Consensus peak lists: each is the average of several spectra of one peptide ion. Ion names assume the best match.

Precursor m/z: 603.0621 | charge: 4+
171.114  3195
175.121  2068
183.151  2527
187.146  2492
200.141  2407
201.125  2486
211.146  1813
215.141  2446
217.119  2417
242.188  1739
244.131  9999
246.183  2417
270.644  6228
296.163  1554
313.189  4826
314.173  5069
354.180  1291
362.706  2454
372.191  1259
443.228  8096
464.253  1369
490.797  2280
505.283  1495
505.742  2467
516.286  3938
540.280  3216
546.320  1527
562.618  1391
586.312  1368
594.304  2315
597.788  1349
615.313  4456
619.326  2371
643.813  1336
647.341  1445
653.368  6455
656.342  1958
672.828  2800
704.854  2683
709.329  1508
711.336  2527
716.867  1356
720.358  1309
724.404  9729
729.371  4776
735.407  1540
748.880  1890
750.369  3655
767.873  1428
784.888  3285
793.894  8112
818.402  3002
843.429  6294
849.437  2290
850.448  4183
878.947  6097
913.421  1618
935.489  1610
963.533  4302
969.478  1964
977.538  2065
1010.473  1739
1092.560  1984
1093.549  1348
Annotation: 246.18 (y_2), 505.28 (y_4), 619.33 (y_5), 750.37 (y_6), 849.44 (y_7), 977.54 (y_8), 1092.56 (y_9), 615.31 (y_10^2), 672.83 (y_11^2), 729.37 (y_12^2), 793.89 (y_13^2), 843.43 (y_14^2), 562.62 (y_14^3), 878.95 (y_15^2), 935.49 (y_16^2), 656.34 (y_17^3), 372.19 (b_4), 443.23 (b_5), 540.28 (b_6), 270.64 (b_6^2), 653.37 (b_7), 724.40 (b_8), 362.71 (b_8^2), 716.87 (b_14^2), 720.36 (y_12-H2O^2), 784.89 (y_13-H2O^2), 354.18 (b_4-H2O), 171.11 (internal AV), 183.15 (internal PL-CO), 211.15 (internal PL), 244.13 (internal DK), 1093.55 (y_9 isotope)
Candidate: GGKEAPLAVELDHDKVMNMQVK (confident, 99%)
Mods: none
Formula: C103H173N29O33S2
Order taken from the database: G1-E4, M19-Q20, V21-K22

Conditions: The sample is from Escherichia coli. The fragmentation method was HCD.